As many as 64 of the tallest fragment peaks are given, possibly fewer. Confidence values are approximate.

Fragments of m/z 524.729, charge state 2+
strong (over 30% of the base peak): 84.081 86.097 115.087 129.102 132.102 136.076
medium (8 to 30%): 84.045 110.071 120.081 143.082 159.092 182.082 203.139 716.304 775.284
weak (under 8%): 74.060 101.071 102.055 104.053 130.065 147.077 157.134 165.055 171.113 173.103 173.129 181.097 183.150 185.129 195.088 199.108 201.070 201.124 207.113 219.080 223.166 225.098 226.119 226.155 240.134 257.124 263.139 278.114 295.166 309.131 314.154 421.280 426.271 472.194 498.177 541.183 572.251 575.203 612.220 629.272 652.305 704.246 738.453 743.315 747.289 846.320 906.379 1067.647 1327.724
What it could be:
  AAYNGHCEAL - 99%
Modifications: none; Chemical formula: C44H65N13O15S; Monoisotopic mass: 1047.4444 Da; Intensity explained: 51%; Cleavages seen: 6 of 9; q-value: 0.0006; Species: Homo sapiens; Neutral mass: 1047.443 Da; Residues the ladder does not order: H6-E8
Explained peaks: 132.10 (y1+), 203.14 (y2+), 572.25 (y5+), 629.27 (y6+), 743.32 (y7+), 906.38 (y8+), 143.08 (b2+), 846.32 (b8+), 185.13 (y2-H2O+), 115.09 (a2+), 195.09 (internal GH), 278.11 (internal YN), 309.13 (internal NGH), 472.19 (internal YNGH), 84.05 (immonium E-H2O), 86.10 (immonium L/I), 102.06 (immonium E), 110.07 (immonium H), 136.08 (immonium Y)

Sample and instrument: Species listed for the study: Homo sapiens and Human immunodeficiency virus 1. The study examines how HLA-C*12:02-restricted CD8+ T cells select an HIV-1 Pol escape mutant (PolV472A) and how KIR2DL2+ NK cells recognise cells infected with it. HLA class I immunopeptidomes were profiled from CD4.221-C*12:02 cells infected with wild-type NL4-3 or the PolV472A mutant virus, each sample split into odd and even HPLC fraction pools. Sample conditions: strain: CD4.221-C*12:02; material: B lymphoblastoid cells; treatment: HIV-1 NL4-3 PolV472A infection; genotype: virus Pol V472A mutant; time: 3 days post infection; extract: HLA class I peptides (W6/32 immunoprecipitation); fraction: even fraction pool. No digest: the peptides were measured without adding a protease. MS instrument: Q Exactive HF.